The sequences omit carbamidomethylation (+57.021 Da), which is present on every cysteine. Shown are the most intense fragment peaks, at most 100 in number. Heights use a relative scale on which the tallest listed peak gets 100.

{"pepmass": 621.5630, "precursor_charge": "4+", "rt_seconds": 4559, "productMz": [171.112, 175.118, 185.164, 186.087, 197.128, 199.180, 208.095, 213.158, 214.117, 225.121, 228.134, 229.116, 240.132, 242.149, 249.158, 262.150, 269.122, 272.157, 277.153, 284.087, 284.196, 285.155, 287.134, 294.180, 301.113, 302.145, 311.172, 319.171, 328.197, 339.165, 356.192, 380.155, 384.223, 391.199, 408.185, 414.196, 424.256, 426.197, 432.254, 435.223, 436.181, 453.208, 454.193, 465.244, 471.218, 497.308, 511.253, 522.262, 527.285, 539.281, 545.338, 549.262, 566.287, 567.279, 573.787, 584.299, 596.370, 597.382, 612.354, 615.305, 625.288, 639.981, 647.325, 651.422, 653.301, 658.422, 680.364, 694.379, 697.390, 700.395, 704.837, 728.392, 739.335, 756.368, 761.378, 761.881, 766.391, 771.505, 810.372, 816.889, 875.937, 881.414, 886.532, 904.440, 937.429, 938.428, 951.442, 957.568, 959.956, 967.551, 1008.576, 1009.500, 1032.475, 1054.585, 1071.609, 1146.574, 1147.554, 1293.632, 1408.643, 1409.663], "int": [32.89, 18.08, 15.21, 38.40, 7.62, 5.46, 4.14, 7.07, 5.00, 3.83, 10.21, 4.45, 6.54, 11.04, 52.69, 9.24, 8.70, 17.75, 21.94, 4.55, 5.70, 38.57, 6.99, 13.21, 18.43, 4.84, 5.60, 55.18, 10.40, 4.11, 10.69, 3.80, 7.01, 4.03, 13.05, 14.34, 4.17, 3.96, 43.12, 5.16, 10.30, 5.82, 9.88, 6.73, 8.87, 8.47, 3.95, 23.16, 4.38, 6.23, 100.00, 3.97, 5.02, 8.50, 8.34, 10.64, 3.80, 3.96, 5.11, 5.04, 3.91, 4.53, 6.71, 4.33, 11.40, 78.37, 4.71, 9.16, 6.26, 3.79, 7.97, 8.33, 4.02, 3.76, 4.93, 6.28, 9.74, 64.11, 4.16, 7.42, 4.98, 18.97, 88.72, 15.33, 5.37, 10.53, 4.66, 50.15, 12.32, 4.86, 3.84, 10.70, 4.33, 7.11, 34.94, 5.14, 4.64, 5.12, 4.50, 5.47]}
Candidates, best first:
1. SAIYLQGTQLDFHKDLMGGNFK (almost certain)
Monoisotopic mass: 2482.2315 Da | Precursor error: -3.5 ppm | Protein's organism: Nitrospira moscoviensis | Observed mass: 2482.223 Da
Labelled peaks: 272.157 is b(3), 277.153 is y(2)-NH3, 294.180 is y(2), 391.199 is y(3)-NH3, 435.223 is b(4), 465.244 is y(4), 522.262 is y(5), 573.787 is y(10)^2, 584.299 is y(15)^3, 647.325 is y(11)^2, 653.301 is y(6), 704.837 is y(12)^2, 761.378 is y(13)^2, 761.881 is y(13)^2 isotope, 766.391 is y(7), 816.889 is y(14)-NH3^2, 875.937 is y(15)^2, 881.414 is y(8), 904.440 is y(16)^2, 959.956 is y(17)-NH3^2, 1009.500 is y(9), 1146.574 is y(10), 1293.632 is y(11), 1408.643 is y(12)

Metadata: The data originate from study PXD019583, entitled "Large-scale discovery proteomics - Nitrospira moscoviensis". The biological source of the sample is Nitrospira moscoviensis. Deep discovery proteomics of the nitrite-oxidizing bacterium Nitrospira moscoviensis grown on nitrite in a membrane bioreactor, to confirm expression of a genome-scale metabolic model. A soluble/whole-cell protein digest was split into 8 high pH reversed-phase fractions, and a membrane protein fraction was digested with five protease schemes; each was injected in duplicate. The proteins underwent trypsin digestion. Recorded on Q Exactive.